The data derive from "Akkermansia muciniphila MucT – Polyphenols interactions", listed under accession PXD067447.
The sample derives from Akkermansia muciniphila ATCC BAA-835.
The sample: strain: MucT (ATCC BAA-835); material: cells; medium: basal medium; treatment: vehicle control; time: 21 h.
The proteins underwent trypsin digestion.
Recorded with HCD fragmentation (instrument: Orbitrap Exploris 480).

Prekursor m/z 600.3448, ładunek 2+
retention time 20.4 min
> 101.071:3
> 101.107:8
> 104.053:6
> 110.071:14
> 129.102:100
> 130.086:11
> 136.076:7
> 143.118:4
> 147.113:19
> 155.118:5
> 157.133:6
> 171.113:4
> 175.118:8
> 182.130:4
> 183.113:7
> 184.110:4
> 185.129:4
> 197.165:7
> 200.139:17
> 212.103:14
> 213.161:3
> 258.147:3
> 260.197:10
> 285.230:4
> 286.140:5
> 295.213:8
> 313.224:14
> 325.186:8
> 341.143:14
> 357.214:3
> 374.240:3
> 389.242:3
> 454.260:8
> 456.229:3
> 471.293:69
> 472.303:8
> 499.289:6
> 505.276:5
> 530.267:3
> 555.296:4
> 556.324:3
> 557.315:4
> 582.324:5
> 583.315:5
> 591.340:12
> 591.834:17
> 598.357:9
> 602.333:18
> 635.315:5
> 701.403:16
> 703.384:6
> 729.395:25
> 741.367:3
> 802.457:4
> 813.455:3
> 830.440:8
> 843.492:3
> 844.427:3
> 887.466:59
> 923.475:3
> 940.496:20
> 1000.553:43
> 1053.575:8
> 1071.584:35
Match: KAIGEVMPNLK (0.99)
Chemical formula: C53H94N14O15S
Monoisotopic mass: 1198.6744 Da
Error: +0.6 ppm
Intensity explained: 82%
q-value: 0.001
Measured neutral mass: 1198.675 Da
Peptide ends: one end was not made by the enzyme
Ions assigned: 101.107 is a(1) | 104.053 is imm. M | 129.102 is y(1)-H2O | 130.086 is y(1)-NH3 | 143.118 is IG-CO internal | 147.113 is y(1) | 157.133 is AI-CO internal | 171.113 is IG internal | 182.130 is b(2)-H2O | 183.113 is b(2)-NH3 | 184.110 is PN-CO internal | 185.129 is AI internal | 200.139 is b(2) | 212.103 is PN internal | 260.197 is y(2) | 285.230 is a(3) | 286.140 is GEV internal | 295.213 is b(3)-H2O | 313.224 is b(3) | 325.186 is PNL internal | 357.214 is y(3)-NH3 | 374.240 is y(3) | 456.229 is MPNL internal | 471.293 is y(4) | 499.289 is b(5) | 591.340 is precursor-H2O²⁺ | 591.834 is precursor-NH3²⁺ | 598.357 is b(6) | 602.333 is y(5) | 701.403 is y(6) | 729.395 is b(7) | 830.440 is y(7) | 887.466 is y(8) | 923.475 is b(9)-NH3 | 940.496 is b(9) | 1000.553 is y(9) | 1053.575 is b(10) | 1071.584 is y(10)